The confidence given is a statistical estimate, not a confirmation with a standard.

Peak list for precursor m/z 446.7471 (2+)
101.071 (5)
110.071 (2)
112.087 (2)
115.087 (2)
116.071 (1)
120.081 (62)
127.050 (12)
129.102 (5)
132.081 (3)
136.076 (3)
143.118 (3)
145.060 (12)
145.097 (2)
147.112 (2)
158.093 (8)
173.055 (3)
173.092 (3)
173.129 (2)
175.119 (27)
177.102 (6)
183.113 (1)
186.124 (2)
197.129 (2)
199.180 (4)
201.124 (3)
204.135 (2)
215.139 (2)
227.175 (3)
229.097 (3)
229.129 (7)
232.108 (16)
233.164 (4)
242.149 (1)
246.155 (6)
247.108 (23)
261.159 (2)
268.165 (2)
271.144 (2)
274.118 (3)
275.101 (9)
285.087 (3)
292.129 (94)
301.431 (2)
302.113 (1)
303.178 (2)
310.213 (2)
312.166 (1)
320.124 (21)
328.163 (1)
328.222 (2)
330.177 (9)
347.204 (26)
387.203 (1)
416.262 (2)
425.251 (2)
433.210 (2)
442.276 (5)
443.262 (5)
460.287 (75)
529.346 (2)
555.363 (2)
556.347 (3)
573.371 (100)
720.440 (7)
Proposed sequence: [Carbamidomethyl]-DFLLTAR, 55%; D[Carbamidomethyl]FLLTAR, 35%
The doubt is over which residue is modified.
Source protein: Large ribosomal subunit protein eL38 (RPL38, A0A9L0RY69)
Measured neutral mass: 891.480 Da
Explained peaks for the first candidate: 112.087 = imm(R-NH3), 120.081 = imm(F), 145.060 = a1, 145.097 = internal-TA-CO, 158.093 = y1-NH3, 173.055 = b1, 173.092 = internal-TA, 175.119 = y1, 197.129 = internal-LT-H2O, 199.180 = internal-LL-CO, 215.139 = internal-LT, 227.175 = internal-LL, 229.129 = y2-NH3, 233.164 = internal-FL-CO, 246.155 = y2, 261.159 = internal-FL, 292.129 = a2, 302.113 = b2-H2O, 310.213 = internal-LLT-H2O, 320.124 = b2, 328.222 = internal-LLT, 330.177 = y3-NH3, 347.204 = y3, 433.210 = b3, 442.276 = y4-H2O, 443.262 = y4-NH3, 460.287 = y4, 555.363 = y5-H2O, 556.347 = y5-NH3, 573.371 = y5, 720.440 = y6

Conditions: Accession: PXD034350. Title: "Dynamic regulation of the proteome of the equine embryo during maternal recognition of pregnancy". Sample organism: Equus caballus. Experimental condition: material: embryo (conceptus). Digestion enzyme: trypsin. The peptide ions were fragmented by HCD; the mass spectrometer was Q Exactive HF.